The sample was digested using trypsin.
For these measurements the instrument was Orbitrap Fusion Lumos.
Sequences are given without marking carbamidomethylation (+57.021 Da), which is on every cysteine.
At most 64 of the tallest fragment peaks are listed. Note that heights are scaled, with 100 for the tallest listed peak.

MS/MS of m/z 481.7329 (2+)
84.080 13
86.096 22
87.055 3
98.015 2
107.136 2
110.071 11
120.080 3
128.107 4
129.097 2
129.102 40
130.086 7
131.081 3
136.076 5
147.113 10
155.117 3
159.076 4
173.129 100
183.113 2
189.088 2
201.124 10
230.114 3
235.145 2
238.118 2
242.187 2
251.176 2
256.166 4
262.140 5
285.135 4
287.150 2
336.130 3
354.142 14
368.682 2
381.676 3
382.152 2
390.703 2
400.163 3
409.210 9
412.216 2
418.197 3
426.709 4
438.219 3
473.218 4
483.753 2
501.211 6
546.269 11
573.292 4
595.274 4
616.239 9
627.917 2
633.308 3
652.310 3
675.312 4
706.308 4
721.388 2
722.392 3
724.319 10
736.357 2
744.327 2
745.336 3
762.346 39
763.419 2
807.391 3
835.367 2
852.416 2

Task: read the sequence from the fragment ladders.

The uncharged mass of the precursor at m/z 481.7329 (2+) is 961.451 Da.

y ladder, read from the C-terminal end, beginning with water plus a proton (19.018):
y1 147.113: +128.095 = K
y2 262.140: +115.027 = D
y3 409.210: +147.070 = F
y4 546.269: +137.059 = H
y5 675.312: +129.043 = E
y6 762.346: +87.034 = S
Taking the last y ion from MH+ leaves 200.11 = a gap (could be L/I + S, or T + V, in either order)

So far the sequence reads {200.11}SEHFDK, with masses in place of the unread parts.

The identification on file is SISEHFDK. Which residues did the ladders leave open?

- SI: calculated 200.116, observed 200.11
The whole peptide comes to 961.451 Da, against 961.451 measured.

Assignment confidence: very high
Peak labels:
147.11: y1
262.14: y2
409.21: y3
546.27: y4
675.31: y5
762.35: y6
381.68: y6++
438.22: y7++
201.12: b2
129.10: y1-H2O
130.09: y1-NH3
744.33: y6-H2O
183.11: b2-H2O
173.13: a2
473.22: p-NH3++
285.14: internal HF
336.13: internal SEH-H2O
354.14: internal SEH
400.16: internal HFD
501.21: internal SEHF
84.08: immonium K-NH3
86.10: immonium L/I
110.07: immonium H
120.08: immonium F